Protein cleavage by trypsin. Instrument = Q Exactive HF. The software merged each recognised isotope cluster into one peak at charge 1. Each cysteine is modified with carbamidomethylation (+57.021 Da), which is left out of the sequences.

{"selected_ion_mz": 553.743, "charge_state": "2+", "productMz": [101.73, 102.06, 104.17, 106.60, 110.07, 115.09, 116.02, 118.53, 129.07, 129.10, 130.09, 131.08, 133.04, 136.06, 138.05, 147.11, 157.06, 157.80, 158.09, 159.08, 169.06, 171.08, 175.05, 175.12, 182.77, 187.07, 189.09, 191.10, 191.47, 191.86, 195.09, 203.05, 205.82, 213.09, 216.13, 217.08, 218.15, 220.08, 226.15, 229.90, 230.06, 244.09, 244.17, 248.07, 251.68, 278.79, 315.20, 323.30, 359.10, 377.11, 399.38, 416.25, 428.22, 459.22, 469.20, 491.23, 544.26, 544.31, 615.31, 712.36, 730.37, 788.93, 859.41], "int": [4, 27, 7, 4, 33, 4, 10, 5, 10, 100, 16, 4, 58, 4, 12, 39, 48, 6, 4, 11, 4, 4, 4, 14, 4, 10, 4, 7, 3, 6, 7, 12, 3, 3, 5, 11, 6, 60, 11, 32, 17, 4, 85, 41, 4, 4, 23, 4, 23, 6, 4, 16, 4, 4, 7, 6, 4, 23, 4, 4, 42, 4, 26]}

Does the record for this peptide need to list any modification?
No, nothing to report.

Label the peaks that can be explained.
y1 at 147.11; y2 at 244.17; y3 at 315.20; y4 at 416.25; y6 at 544.31; y8 at 730.37; y9 at 859.41; b2 at 248.07; b3 at 377.11; y1-H2O at 129.10; y1-NH3 at 130.09; y2-H2O at 226.15; y8-H2O at 712.36; b2-H2O at 230.06; b3-H2O at 359.10; a1 at 133.04; a2 at 220.08; int GA at 129.07; int EG-CO at 159.08; int EG-H2O at 169.06; int EG at 187.07; int SE-CO at 189.09; int SE at 217.08; int GEG at 244.09; immonium E at 102.06

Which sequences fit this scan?
1. CSEGEGATAPK 0.99

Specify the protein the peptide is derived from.
Ubiquitin carboxyl-terminal hydrolase 36 (Usp36, B1AQJ2), residues 840 to 850.

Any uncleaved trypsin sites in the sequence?
There are none.